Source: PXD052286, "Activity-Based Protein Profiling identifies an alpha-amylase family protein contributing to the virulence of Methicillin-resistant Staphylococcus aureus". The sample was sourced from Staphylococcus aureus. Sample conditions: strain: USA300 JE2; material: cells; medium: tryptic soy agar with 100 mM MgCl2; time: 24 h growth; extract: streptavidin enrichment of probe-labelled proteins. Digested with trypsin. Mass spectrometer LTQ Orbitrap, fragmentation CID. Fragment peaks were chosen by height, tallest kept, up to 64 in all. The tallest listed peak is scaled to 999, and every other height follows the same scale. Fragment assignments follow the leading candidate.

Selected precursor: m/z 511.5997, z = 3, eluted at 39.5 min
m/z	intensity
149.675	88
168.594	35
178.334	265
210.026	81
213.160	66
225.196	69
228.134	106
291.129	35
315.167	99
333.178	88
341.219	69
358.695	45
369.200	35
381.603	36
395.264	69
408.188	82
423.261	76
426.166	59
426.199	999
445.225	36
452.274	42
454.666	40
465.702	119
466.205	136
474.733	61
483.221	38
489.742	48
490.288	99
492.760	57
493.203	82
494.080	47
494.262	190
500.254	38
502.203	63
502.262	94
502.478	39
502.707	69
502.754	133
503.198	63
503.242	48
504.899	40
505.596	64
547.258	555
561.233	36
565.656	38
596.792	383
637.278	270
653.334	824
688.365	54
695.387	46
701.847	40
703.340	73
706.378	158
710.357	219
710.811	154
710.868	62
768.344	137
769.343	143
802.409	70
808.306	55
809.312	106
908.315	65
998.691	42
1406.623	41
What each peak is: y(3) = 369.200; y(6)++ = 358.695; y(8)++ = 489.742; y(9)++ = 547.258; y(10)++ = 596.792; y(11)++ = 653.334; y(12)++ = 710.357; b(2) = 228.134; b(3) = 341.219; y(12)-NH3++ = 701.847; b(4)-NH3 = 423.261; parent-H2O+++ = 505.596
Likeliest peptide: LNLVDFDALYGHR, probability 99%
Molecular formula: C70H105N19O20; Monoisotopic mass: 1531.7783 Da; Precursor error: -0.7 ppm; Explained intensity: 32%; Bonds covered: 7 of 12; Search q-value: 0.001; Cleavage: one end was not made by the enzyme